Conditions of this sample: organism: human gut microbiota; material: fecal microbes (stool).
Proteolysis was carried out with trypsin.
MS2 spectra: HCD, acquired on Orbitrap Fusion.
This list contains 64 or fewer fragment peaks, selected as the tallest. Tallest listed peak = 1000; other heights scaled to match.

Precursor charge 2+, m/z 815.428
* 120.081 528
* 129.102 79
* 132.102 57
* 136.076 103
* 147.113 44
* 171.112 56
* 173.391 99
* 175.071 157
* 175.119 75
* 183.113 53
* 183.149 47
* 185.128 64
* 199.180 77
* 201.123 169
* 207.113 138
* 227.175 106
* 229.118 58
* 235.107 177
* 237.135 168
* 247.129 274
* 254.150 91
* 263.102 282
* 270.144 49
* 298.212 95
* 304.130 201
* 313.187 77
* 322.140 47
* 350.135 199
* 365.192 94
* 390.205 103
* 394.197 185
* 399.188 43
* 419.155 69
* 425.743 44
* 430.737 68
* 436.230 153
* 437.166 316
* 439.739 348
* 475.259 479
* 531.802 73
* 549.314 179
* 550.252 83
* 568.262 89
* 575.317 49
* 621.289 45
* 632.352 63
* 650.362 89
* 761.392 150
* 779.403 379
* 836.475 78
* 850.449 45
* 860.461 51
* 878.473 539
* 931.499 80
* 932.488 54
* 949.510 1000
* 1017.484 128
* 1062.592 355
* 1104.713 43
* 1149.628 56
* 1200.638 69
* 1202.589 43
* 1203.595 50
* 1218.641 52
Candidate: VHQALTEVAISSFDI (prob. 99%)
Modified residues: none; Chemical formula: C73H116N18O24; Calculated mass: 1628.8410 Da; Matched intensity: 84%; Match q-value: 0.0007; Order not shown by the fragments: V1-H2
Ion assignments: 120.081 immonium F | 132.102 y_1 | 171.112 internal-VA | 175.071 internal-SS | 183.113 internal-IS-18 | 185.128 internal-AL | 201.123 internal-IS | 207.113 internal-SF-28 | 229.118 y_2-18 | 235.107 internal-SF | 237.135 b_2 | 247.129 y_2 | 263.102 internal-FD | 304.130 internal-SSF-18 | 313.187 internal-QAL | 322.140 internal-SSF | 350.135 internal-SFD | 365.192 b_3 | 390.205 b_7^2 | 394.197 y_3 | 430.737 b_8-18^2 | 436.230 b_4 | 437.166 internal-SSFD | 439.739 b_8^2 | 475.259 b_9^2 | 531.802 b_10^2 | 549.314 b_5 | 550.252 y_5-18 | 568.262 y_5 | 575.317 b_11^2 | 632.352 b_6-18 | 650.362 b_6 | 761.392 b_7-18 | 779.403 b_7 | 860.461 b_8-18 | 878.473 b_8 | 931.499 b_9-18 | 932.488 b_9-17 | 949.510 b_9 | 1062.592 b_10 | 1149.628 b_11 | 1218.641 b_12-18